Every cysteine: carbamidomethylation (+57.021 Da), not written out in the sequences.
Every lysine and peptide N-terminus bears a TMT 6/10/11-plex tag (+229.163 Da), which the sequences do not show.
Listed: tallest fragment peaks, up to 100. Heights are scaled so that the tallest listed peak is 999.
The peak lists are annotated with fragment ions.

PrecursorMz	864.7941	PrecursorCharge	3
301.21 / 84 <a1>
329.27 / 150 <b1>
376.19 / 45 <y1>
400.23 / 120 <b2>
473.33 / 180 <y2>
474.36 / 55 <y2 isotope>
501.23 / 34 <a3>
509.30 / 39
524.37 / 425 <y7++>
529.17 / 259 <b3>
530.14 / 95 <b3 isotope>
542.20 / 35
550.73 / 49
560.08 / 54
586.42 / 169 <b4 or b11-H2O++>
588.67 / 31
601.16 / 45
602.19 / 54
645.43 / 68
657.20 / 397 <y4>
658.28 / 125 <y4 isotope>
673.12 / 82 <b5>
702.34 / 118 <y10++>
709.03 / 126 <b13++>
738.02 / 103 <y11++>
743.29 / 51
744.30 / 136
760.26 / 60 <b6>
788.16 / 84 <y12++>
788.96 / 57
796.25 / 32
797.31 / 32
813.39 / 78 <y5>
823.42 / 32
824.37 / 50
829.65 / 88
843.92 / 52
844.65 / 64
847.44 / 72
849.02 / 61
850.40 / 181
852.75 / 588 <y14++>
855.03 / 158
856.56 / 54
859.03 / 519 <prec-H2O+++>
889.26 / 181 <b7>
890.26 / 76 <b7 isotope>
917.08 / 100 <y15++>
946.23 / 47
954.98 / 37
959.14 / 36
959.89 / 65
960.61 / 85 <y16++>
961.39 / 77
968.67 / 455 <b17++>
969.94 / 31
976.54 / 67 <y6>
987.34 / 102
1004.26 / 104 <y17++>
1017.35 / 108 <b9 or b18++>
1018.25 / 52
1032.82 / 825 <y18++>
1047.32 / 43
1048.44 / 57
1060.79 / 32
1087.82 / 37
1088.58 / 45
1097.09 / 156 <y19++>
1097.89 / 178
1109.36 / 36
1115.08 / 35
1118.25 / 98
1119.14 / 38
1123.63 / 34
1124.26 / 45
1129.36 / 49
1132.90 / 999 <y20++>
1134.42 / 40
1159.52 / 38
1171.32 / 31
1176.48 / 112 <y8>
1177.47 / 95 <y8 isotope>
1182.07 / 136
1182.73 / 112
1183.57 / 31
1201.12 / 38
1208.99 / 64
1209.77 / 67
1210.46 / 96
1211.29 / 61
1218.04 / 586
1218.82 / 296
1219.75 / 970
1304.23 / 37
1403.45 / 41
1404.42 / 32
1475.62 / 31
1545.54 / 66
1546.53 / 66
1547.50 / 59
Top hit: VAEGSSEGATANIEAYRPSPK
Estimated confidence: firm
Could also be: none
Molecular formula: C106[13C]8H184N28[15N]2O38
Theoretical neutral mass: 2591.3597 Da
Precursor error: +0.3 ppm
Explained intensity: 57%
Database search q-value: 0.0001
Species: Mus musculus
Measured neutral mass: 2591.360 Da
Order taken from the database: G8-A9, N12-I13, P18-S19

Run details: The analysed material came from Mus musculus. Digestion of the proteins employed trypsin. Fragmentation technique: CID. MS2 resolution: low (0.5 m/z tolerance).